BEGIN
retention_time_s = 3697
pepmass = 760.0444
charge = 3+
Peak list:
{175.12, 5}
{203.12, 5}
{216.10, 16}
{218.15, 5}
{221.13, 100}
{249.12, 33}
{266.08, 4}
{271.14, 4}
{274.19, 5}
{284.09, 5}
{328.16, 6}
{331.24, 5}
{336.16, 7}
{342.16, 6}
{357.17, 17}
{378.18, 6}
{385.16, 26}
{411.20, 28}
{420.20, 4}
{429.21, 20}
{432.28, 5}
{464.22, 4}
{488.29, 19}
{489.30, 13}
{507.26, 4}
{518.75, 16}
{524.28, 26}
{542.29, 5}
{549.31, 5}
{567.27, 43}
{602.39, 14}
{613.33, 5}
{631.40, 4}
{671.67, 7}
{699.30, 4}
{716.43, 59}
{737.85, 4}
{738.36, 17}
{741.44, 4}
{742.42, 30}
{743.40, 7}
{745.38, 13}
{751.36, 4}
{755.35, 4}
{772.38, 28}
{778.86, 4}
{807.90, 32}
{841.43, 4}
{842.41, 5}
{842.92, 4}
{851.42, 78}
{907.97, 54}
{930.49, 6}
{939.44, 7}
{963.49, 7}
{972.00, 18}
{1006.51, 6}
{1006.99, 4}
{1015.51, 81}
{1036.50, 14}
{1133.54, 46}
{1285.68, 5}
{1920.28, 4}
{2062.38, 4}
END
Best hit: TFSQLSASASRPDGKPC(cam)PPFK
ID confidence: 90%
PTMs: carbamidomethylation on C17
Theoretical neutral mass: 2277.1212 Da
Precursor mass error: -4.3 ppm
Bond coverage: 9 of 20
From protein: Replication factor C subunit 4 (NEMVEDRAFT_v1g166761, A7S5R5)
Organism: Nematostella vectensis
Precursor neutral mass: 2277.111 Da
Residues the ladder does not order: T1-F2, S8-D13, G14-K15, P16-C17, P18-K21
What each peak is: 216.10 internal SQ, 221.13 a2, 249.12 b2, 336.16 b3, 464.22 b4, 488.29 y4, 745.38 y6, 772.38 y14++, 807.90 y15++, 842.41 y16-H2O++, 842.92 y16-NH3++, 851.42 y16++, 907.97 y17++, 930.49 y8, 963.49 y18-NH3++, 972.00 y18++, 1006.51 y19-H2O++, 1006.99 y19-NH3++, 1015.51 y19++

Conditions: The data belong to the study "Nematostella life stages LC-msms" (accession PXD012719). The sample was taken from Nematostella vectensis. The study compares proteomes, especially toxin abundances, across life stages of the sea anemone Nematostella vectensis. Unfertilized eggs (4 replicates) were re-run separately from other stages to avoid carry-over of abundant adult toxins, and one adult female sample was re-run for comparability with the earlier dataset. Digestion was done with trypsin. The instrument in this experiment was Q Exactive; ions were fragmented by HCD.